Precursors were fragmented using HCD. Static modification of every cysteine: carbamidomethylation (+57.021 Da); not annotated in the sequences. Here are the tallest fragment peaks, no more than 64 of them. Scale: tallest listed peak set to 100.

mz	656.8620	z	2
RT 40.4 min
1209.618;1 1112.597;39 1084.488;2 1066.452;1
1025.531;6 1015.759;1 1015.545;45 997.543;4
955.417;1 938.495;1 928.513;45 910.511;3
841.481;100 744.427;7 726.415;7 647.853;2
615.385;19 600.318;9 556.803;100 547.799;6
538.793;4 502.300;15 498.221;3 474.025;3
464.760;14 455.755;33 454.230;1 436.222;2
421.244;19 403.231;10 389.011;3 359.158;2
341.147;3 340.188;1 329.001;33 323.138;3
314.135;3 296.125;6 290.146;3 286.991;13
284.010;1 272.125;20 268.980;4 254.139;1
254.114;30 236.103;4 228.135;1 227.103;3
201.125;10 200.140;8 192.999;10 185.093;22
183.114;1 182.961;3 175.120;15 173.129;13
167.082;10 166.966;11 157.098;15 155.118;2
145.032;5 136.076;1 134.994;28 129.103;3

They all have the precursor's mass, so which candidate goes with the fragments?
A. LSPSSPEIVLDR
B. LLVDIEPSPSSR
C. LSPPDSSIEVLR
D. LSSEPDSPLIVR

The answer is A, LSPSSPEIVLDR.

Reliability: near certain, 99%
Ion assignments:
175.120  y_1
290.146  y_2
403.231  y_3
502.300  y_4
615.385  y_5
744.427  y_6
841.481  y_7
421.244  y_7^2
928.513  y_8
464.760  y_8^2
1015.545  y_9
1112.597  y_10
556.803  y_10^2
600.318  y_11^2
201.125  b_2
726.415  y_6-18
455.755  y_8-18^2
997.543  y_9-18
547.799  y_10-18^2
183.114  b_2-18
454.230  b_5-18
173.129  a_2
647.853  precursor-18^2
157.098  SP-28 internal
167.082  SP-18 internal
185.093  SP internal
227.103  PE internal
254.114  SPS-18 internal
272.125  SPS internal
296.125  SPE-18 internal
314.135  SPE internal
340.188  PEI internal
359.158  SPSS internal
498.221  PSSPE internal